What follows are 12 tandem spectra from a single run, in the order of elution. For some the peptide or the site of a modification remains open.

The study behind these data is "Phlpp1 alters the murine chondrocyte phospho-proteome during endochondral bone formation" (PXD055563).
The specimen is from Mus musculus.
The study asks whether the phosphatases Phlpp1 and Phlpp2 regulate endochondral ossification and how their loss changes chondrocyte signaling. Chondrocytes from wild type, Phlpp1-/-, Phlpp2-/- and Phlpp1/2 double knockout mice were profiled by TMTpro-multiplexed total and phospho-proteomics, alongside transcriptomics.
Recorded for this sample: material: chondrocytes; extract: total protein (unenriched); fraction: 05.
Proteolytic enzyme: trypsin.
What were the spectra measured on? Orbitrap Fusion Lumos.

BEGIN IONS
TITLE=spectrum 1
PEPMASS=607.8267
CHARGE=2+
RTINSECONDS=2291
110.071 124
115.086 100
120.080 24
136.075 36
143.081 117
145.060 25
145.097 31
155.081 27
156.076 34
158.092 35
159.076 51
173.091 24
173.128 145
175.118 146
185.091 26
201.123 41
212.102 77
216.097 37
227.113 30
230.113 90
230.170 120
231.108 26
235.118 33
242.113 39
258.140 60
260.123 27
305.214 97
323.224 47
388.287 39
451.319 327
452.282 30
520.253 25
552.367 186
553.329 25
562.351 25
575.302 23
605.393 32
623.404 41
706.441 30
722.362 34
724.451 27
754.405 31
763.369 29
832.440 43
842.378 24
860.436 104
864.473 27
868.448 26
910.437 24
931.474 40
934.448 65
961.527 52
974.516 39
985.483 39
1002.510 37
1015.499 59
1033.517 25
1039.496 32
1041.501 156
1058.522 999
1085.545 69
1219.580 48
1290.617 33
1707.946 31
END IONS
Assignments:
175.12	y1
305.21	intact tag
158.09	y1-NH3
754.41	b4
452.28	b1
763.37	y7
868.45	b5
553.33	b2
120.08	F immonium
Best hit: (+304.21)-FTSNNATR
Estimated confidence: 0.75

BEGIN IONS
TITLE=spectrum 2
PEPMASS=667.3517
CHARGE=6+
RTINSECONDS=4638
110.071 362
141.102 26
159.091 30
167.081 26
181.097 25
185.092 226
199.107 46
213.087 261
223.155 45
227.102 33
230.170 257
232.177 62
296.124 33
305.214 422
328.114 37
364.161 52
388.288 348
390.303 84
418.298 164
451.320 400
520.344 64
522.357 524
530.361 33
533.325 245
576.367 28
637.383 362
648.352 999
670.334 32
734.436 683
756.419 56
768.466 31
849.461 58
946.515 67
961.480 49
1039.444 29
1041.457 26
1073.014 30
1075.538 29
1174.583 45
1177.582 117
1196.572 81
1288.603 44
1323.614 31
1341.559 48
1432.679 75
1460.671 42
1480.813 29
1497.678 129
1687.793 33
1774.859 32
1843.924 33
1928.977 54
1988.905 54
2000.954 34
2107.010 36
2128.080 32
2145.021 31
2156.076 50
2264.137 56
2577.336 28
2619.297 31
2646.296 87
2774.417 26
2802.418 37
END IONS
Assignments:
648.35	b3
734.44	y4
522.36	y2
305.21	intact tag
451.32	y1
110.07	H immonium
637.38	y3
213.09	internal-DP
533.33	b2
185.09	internal-DP-CO
418.30	b1
390.30	a1
946.52	y6
520.34	internal-SK(+304.21)
849.46	y5
364.16	internal-PEH
961.48	b6
199.11	internal-PT
328.11	internal-DDP
1843.92	b11
530.36	internal-K(+304.21)P
227.10	internal-PE
2145.02	b13
159.09	W immonium
1073.01	b13++
1480.81	b8
2577.34	b14
181.10	internal-PT-H2O
Best hit: (+304.21)-IDDPTDSK(+304.21)PEDWDK(+304.21)PEHIPDPDAK(+304.21) plus a sodium ion in place of a proton (+21.982 Da), site not determined
Estimated confidence: 0.90

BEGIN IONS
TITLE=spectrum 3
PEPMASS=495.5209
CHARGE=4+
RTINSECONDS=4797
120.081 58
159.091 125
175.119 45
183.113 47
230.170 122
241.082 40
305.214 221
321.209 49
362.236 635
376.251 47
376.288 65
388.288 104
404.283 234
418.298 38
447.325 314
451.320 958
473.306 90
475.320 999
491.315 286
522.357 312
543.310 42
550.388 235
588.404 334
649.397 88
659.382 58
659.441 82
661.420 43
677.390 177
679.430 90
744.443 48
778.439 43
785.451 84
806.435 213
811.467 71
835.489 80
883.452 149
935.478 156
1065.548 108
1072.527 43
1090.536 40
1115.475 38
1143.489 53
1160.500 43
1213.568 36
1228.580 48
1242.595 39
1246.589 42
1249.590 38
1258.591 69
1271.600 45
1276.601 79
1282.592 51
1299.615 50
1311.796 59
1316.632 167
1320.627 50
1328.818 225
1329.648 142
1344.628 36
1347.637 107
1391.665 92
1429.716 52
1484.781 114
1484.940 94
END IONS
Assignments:
475.32	b2
451.32	y1
362.24	b1
588.40	b3
447.33	a2
522.36	y2
305.21	intact tag
1316.63	a11
1391.67	y11
659.44	b4
1320.63	y10
1249.59	y9
1344.63	b11
Best hit: (+304.21)-GILAADESTGSIAK(+304.21) + a calcium ion in place of two protons (+37.947 Da) (site open)
Estimated confidence: 0.90

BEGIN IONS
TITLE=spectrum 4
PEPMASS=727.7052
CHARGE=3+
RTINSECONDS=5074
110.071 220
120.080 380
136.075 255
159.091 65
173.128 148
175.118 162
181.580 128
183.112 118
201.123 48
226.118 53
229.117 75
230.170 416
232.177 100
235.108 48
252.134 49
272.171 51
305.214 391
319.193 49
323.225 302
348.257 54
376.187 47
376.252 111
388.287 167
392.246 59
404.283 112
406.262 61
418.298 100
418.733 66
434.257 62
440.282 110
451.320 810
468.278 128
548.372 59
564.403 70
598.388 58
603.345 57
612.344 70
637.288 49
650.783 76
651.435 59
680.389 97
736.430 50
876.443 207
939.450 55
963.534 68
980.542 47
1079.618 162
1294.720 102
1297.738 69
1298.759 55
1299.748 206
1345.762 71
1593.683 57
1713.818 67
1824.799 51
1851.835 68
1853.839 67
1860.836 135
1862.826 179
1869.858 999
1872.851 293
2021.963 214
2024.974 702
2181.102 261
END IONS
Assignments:
451.32	y1
305.21	intact tag
2181.10	p
136.08	Y immonium
468.28	b1
440.28	a1
564.40	y2
1713.82	y13
651.44	y3
603.35	a2
Best hit: (+304.21)-YYTSASGDEMVSLK(+304.21) and a sodium ion in place of a proton (+21.982 Da), position not fixed by the fragments
Estimated confidence: 0.40

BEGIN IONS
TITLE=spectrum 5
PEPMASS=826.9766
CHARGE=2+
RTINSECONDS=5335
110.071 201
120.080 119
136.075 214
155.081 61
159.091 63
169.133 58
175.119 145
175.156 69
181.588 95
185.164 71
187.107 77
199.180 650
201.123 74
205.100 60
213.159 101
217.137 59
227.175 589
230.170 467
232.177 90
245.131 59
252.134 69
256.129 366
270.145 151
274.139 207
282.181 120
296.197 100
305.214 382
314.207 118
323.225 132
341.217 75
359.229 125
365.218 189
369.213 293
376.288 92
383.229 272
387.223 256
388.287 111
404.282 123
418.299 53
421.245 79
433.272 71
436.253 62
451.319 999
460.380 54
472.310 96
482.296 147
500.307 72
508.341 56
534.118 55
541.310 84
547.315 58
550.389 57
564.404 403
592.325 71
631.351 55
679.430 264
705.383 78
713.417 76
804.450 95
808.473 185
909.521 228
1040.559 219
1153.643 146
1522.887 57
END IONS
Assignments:
451.32	y1
199.18	a2
227.18	b2
564.40	y2
305.21	intact tag
256.13	internal-SSV-H2O
383.23	b4-H2O
679.43	y3
387.22	internal-ISSV
909.52	y5
1040.56	y6
274.14	internal-SSV
808.47	y4
482.30	b5-H2O
1153.64	y7
314.21	b3
213.16	internal-VI
296.20	b3-H2O
472.31	a5
705.38	y10-NH3++
187.11	internal-SV
201.12	internal-IS
500.31	b5
185.16	internal-VI-CO
217.14	internal-IM-CO
245.13	internal-IM
Best hit: IISSVIMTEDIK(+304.21)
Estimated confidence: 0.99

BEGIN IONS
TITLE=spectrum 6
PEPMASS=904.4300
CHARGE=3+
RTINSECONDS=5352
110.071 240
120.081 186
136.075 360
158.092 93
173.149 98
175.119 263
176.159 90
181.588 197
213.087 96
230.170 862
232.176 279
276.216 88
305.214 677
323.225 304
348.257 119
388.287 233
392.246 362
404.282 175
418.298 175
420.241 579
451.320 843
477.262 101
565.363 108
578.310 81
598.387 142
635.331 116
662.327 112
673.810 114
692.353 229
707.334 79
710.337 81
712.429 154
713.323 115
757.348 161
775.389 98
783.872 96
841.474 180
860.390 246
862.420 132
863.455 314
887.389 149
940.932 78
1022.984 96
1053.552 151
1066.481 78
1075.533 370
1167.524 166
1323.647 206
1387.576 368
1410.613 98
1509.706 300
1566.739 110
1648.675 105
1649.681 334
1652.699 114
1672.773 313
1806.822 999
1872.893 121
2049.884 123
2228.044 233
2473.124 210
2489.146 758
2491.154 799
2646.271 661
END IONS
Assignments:
451.32	y1
305.21	intact tag
420.24	b1
1075.53	y6
392.25	a1
136.08	Y immonium
863.46	y4
1672.77	y11
1509.71	y10
2228.04	y18-CH4SO
692.35	b5
1323.65	y8
120.08	F immonium
712.43	y3
598.39	y2
862.42	b7-CH4SO
2049.88	b17-CH4SO
1872.89	y13
635.33	b4
662.33	y8++
477.26	b2
775.39	b6-CH4SO
578.31	b3
Best hit: (+304.21)-DGTGGM(+15.99)SIYGETFPDENFK(+304.21), carrying a sodium ion in place of a proton (+21.982 Da) at an undetermined site
Estimated confidence: 0.90

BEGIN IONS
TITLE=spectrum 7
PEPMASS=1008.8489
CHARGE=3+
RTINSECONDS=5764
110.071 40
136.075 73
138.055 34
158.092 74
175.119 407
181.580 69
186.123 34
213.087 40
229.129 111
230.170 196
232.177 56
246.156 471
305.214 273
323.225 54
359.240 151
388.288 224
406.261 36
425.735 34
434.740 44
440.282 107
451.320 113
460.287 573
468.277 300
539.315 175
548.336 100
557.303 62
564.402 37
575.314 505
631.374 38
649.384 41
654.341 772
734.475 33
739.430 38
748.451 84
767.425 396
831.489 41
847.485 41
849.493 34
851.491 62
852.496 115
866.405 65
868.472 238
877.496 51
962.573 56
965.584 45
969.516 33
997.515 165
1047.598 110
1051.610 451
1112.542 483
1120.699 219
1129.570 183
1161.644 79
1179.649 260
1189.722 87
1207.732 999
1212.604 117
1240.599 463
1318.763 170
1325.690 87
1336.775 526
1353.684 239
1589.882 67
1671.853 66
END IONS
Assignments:
1207.73	y8
654.34	b3
460.29	y4
1336.78	y9
575.31	y5
1112.54	b7
246.16	y2
1240.60	b8
175.12	y1
767.43	b4
468.28	b1
305.21	intact tag
1353.68	b9
868.47	b5
1120.70	y7
1129.57	y17++
539.32	b2
1318.76	y9-H2O
997.52	b6
359.24	y3
1212.60	a8
229.13	y2-NH3
440.28	a1
548.34	internal-K(+304.21)D
1189.72	y8-H2O
1325.69	a9
748.45	internal-SLK(+304.21)D
158.09	y1-NH3
136.08	Y immonium
1671.85	y12
557.30	y5-H2O
649.38	internal-K(+304.21)DT
739.43	a4
631.37	internal-K(+304.21)DT-H2O
969.52	a6
Best hit: (+304.21)-YADLTEDQLPSC(+47.98)ESLK(+304.21)DTIAR
Estimated confidence: 0.85

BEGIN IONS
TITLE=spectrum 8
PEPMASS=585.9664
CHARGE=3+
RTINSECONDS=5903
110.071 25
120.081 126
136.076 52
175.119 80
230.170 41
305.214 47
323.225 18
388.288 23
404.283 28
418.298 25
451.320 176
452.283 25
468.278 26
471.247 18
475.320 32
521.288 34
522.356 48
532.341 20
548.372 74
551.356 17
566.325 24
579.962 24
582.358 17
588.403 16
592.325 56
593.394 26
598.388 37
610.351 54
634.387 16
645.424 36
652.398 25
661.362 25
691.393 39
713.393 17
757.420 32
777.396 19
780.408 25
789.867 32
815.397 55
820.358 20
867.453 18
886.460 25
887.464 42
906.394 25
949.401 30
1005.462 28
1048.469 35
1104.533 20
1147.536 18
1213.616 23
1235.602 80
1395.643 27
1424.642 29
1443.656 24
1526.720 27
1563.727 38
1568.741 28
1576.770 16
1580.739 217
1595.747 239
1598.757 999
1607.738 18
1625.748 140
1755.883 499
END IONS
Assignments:
1755.88	p
120.08	F immonium
1235.60	y11
175.12	y1
592.33	b3
815.40	y7
136.08	Y immonium
305.21	intact tag
691.39	b4
1048.47	y9-NH3
521.29	b2
949.40	y8-NH3
579.96	p-H2O+++
1147.54	y10-NH3
Best hit: (+304.21)-SEAVVEYVFSGSR with a sodium ion in place of a proton (+21.982 Da); the site is not settled
Estimated confidence: 0.75

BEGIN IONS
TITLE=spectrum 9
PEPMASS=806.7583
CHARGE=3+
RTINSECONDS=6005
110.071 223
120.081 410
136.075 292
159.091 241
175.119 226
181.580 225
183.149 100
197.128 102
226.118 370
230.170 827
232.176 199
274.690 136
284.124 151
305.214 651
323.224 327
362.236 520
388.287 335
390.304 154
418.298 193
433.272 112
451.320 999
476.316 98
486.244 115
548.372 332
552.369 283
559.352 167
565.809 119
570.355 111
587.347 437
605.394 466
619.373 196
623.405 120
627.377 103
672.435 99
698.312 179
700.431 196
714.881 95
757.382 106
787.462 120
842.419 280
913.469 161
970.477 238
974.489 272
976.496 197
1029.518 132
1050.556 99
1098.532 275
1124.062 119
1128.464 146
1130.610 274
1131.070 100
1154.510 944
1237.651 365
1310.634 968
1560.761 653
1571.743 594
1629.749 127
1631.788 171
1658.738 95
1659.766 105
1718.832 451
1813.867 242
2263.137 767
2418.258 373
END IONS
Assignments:
451.32	y1
1310.63	b10
1560.76	y11
305.21	intact tag
1571.74	b12
362.24	b1
605.39	y3
1718.83	y13
587.35	b3
120.08	F immonium
2418.26	p
548.37	y2
1813.87	b14
700.43	b4
1631.79	y12
559.35	a3
284.12	internal-EGP
274.69	y2++
787.46	b5
672.44	a4
Best hit: (+304.21)-GPQISAPSMDFNLEGPK(+304.21) with a sodium ion in place of a proton (+21.982 Da); the site is not settled
Estimated confidence: 0.90

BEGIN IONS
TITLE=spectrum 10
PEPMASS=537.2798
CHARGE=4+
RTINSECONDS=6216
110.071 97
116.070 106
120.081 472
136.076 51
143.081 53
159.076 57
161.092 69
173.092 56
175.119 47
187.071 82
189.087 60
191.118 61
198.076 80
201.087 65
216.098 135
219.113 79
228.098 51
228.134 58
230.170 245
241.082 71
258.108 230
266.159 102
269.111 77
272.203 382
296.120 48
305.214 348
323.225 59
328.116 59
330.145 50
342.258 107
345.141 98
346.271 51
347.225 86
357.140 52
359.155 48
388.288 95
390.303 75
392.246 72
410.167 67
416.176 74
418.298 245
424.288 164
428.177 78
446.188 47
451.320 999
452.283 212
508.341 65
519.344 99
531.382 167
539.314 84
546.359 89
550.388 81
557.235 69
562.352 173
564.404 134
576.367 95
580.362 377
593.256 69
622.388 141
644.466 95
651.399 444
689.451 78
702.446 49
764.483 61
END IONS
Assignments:
451.32	y1
120.08	F immonium
651.40	y3
580.36	y2
305.21	intact tag
258.11	internal-GEA
562.35	y2-H2O
345.14	internal-SQE
428.18	b5-H2O
416.18	internal-ASQE
161.09	a2
593.26	b6
764.48	y4
189.09	b2
357.14	b4-H2O
228.10	b3-H2O
359.16	internal-TGEA
446.19	b5
Best hit: STGEAFVQFASQEIAEK(+304.21)
Estimated confidence: 0.90

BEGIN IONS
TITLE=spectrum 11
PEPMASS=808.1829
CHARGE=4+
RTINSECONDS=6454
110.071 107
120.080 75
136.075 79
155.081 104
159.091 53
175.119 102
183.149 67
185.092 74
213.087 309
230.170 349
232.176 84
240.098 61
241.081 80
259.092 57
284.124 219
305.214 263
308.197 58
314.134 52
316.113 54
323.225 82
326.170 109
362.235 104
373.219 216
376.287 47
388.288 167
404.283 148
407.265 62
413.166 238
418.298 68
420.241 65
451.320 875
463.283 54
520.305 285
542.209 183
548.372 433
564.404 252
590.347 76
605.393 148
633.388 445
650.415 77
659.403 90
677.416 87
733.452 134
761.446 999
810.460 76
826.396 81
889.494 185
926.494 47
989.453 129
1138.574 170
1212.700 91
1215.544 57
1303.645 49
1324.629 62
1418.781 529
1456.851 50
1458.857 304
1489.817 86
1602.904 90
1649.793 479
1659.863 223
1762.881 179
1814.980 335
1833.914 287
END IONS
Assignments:
761.45	b5
451.32	y1
1649.79	b13
633.39	b4
548.37	y2
213.09	internal-PD
1833.91	b15
520.31	b3
305.21	intact tag
889.49	y5
1762.88	b14
605.39	a4
733.45	a5
326.17	internal-LPD
362.24	b1
155.08	internal-PG
659.40	y3-H2O
677.42	y3
241.08	internal-EE-H2O
185.09	internal-PD-CO
1324.63	b10
407.27	internal-PPLV
308.20	internal-PPL
259.09	internal-EE
463.28	b2
314.13	internal-TPD
Best hit: (+304.21)-GTGLQPGEEELPDIAPPLVTPDEPK(+304.21) + a sodium ion in place of a proton (+21.982 Da) (site open)
Estimated confidence: 0.90

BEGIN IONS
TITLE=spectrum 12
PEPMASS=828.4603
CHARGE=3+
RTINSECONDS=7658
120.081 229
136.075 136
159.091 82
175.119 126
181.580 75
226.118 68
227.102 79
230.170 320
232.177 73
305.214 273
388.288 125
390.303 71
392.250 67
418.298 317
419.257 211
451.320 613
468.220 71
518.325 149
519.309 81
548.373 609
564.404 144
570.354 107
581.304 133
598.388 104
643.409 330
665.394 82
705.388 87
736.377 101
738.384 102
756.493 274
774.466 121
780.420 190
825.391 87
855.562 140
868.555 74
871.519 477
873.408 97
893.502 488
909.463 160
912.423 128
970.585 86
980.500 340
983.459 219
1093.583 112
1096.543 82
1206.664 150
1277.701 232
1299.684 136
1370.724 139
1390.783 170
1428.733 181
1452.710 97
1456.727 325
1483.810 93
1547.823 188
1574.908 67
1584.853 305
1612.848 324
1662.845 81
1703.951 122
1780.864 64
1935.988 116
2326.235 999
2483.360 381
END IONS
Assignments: no ion series assigned
Best hit: unidentified